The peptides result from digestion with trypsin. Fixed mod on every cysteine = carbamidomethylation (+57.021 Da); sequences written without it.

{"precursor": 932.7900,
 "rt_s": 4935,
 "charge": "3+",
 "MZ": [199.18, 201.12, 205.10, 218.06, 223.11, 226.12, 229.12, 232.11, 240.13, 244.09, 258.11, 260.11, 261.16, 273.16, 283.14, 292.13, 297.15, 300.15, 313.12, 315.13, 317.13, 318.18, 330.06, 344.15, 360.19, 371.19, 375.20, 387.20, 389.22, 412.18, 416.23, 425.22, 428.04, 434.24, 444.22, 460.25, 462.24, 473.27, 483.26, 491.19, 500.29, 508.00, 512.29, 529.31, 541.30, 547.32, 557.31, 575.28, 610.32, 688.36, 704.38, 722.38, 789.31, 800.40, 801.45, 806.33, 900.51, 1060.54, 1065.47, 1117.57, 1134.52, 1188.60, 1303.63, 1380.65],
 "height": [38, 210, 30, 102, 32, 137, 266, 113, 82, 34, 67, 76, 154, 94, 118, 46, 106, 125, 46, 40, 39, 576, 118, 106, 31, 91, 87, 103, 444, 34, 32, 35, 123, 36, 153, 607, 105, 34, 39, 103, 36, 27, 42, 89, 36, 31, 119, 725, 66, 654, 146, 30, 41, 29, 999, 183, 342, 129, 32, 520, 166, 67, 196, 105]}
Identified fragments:
SI internal: 201.12
FG internal: 205.10
GC internal: 218.06
ID internal: 229.12
CV-CO internal: 232.11
DAG internal: 244.09
DAA internal: 258.11
CV internal: 260.11
y2: 261.16
FGS internal: 292.13
LDA internal: 300.15
DAAG internal: 315.13
GCV internal: 317.13
b3: 318.18
DLD internal: 344.15
LDAA internal: 371.19
b4: 375.20
y4: 389.22
a5: 434.24
b5-H2O: 444.22
y5: 460.25
b5: 462.24
b6-H2O: 557.31
y6: 575.28
y7: 688.36
b7-H2O: 704.38
b7: 722.38
y8: 801.45
y9: 900.51
y10: 1060.54
y11: 1117.57
b12-H2O: 1134.52
y12: 1188.60
y13: 1303.63
b14: 1380.65
Top hit: GLFGSIFGGNDSIDLDAGCVLLDAAGNK
How sure: 99%
Alternative assignments: nothing close
Chemical formula: C121H190N32O42S | Calculated mass: 2795.3436 Da | Explained intensity: 80% | Bonds covered: 16 of 27 | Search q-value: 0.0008 | Observed mass: 2795.348 Da